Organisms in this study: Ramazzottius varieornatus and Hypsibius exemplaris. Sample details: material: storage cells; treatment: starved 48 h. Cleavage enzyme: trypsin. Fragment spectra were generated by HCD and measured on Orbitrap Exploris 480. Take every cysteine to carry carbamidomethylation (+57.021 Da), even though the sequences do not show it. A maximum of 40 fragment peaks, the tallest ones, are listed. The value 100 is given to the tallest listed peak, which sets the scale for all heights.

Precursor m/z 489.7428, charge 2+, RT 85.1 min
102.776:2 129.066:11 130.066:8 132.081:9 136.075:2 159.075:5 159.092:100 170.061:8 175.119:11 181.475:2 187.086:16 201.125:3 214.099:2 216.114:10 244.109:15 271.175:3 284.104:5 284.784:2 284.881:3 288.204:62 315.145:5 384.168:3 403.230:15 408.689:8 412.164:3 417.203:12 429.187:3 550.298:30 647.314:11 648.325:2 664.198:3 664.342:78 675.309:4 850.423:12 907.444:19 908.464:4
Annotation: 129.066: b2, 159.092: imm(W), 175.119: y1, 216.114: int GW-28, 244.109: int GW, 271.175: y2-17, 288.204: y2, 315.145: b3, 403.230: y3, 412.164: b4-17, 417.203: y6-17(2+), 429.187: b4, 550.298: y4, 647.314: y5-17, 664.342: y5, 850.423: y6, 907.444: y7
Suggested sequence: AGWNFDLR [confident]
Chemical formula: C45H63N13O12; Monoisotopic mass: 977.4719 Da; Mass error: -0.9 ppm; Cleavages seen: 7 of 7; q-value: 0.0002; Source protein: Cyclase (RvY_04109-1, A0A1D1UZR9); Residues: 54-61; Residues whose order the peaks leave open: none